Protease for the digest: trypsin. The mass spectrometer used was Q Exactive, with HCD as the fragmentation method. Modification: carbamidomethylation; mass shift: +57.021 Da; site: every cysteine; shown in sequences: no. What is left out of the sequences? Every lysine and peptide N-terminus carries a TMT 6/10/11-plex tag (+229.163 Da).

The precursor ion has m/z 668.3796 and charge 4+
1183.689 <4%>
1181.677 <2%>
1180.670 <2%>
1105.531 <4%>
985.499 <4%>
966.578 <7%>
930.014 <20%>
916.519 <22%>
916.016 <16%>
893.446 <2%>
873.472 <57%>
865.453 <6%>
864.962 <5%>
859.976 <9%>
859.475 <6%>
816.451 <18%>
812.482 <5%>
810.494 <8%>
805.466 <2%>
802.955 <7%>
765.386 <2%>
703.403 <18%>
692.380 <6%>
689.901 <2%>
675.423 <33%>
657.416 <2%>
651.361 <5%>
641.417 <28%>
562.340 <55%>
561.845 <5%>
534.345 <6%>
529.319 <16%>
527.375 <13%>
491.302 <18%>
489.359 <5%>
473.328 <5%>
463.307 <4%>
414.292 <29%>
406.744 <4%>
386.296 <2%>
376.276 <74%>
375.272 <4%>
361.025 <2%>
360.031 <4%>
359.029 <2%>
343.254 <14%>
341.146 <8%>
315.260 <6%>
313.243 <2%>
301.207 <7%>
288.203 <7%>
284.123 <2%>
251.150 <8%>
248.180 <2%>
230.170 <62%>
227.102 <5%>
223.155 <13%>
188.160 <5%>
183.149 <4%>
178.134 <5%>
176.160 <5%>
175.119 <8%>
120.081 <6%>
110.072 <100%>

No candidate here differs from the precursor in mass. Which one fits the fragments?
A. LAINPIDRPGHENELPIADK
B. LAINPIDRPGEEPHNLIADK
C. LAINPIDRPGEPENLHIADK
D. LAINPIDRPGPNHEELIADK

It's C: LAINPIDRPGEPENLHIADK.

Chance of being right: 99%
Assignments: {"376.28": "y1", "491.30": "y2", "562.34": "y3", "675.42": "y4", "812.48": "y5", "406.74": "y5++", "343.25": "b1", "414.29": "b2", "527.38": "b3", "641.42": "b4", "966.58": "b7", "561.85": "b8++", "703.40": "b11++", "816.45": "b13++", "873.47": "b14++", "930.01": "b15++", "657.42": "y4-H2O", "864.96": "b14-NH3++", "315.26": "a1", "386.30": "a2", "223.16": "internal LH-CO", "227.10": "internal EP", "251.15": "internal LH", "284.12": "internal PGE", "341.15": "internal PEN", "110.07": "immonium H", "230.17": "intact tag"}